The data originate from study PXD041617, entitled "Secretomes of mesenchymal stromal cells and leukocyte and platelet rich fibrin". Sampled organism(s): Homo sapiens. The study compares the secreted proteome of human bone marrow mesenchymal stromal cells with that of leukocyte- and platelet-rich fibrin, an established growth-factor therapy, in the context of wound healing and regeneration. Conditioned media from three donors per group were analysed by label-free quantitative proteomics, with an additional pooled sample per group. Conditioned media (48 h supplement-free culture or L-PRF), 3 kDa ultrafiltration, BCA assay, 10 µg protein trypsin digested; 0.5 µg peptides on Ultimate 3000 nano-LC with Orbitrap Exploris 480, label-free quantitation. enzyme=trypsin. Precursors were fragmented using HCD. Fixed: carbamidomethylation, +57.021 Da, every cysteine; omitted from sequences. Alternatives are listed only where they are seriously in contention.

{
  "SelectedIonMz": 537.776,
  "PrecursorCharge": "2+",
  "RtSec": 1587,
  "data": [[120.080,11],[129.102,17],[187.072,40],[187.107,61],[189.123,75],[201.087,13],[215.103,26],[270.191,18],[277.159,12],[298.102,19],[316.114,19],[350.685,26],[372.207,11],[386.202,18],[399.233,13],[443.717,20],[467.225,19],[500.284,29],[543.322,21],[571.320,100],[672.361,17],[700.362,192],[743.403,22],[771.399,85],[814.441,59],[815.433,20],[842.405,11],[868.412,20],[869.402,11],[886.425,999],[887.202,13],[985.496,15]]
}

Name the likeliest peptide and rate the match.
LRETAEADVA, 0.99

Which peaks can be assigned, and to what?
int(AD)	187.07
int(DV-CO)	187.11
y2	189.12
int(AE)	201.09
int(DV)	215.10
b2	270.19
b5-H2O(2+)	277.16
int(EAD-H2O)	298.10
int(EAD)	316.11
b6(2+)	350.69
b7(2+)	386.20
b3	399.23
b8(2+)	443.72
b4	500.28
a5	543.32
b5	571.32
b6	700.36
a7	743.40
b7	771.40
b8-H2O	868.41
b8-NH3	869.40
b8	886.43
b9	985.50

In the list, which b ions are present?
b2, b3, b4, b5, b6, b7, b8 and b9.

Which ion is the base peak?
The peak at m/z 886.425 belongs to b8, i.e. the first 8 residues (LRETAEAD), charge 1+.

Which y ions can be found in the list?
y2.